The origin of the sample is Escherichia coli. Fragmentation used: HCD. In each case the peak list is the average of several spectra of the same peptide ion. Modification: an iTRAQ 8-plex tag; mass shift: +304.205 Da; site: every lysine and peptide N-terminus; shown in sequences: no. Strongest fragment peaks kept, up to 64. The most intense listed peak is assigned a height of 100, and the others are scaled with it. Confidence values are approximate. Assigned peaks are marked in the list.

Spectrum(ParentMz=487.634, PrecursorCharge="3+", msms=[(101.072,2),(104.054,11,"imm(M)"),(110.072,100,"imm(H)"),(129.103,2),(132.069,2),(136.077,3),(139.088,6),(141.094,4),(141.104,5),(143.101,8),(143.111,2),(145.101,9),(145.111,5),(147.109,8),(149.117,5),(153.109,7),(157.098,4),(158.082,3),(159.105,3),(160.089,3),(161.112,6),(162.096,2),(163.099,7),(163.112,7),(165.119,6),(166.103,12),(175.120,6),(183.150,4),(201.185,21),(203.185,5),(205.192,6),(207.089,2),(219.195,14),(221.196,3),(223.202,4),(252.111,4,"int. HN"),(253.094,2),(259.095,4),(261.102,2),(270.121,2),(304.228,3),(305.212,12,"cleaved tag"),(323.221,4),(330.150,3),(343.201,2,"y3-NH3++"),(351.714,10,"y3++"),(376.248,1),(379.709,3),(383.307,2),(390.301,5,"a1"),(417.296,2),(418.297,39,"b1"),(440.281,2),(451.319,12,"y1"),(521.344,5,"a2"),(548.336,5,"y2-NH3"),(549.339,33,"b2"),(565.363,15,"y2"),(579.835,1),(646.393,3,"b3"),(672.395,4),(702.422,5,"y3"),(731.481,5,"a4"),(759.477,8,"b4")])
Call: LMPLHNK
Certainty: 0.99
PTMs: only the fixed ones
Molecular formula: C52[13C]14H113N17[15N]2O15S
Source protein: 4-hydroxy-tetrahydrodipicolinate synthase (dapA, P0A6L2)
Protein positions: 236-242
Order not fixed by the main ion series: none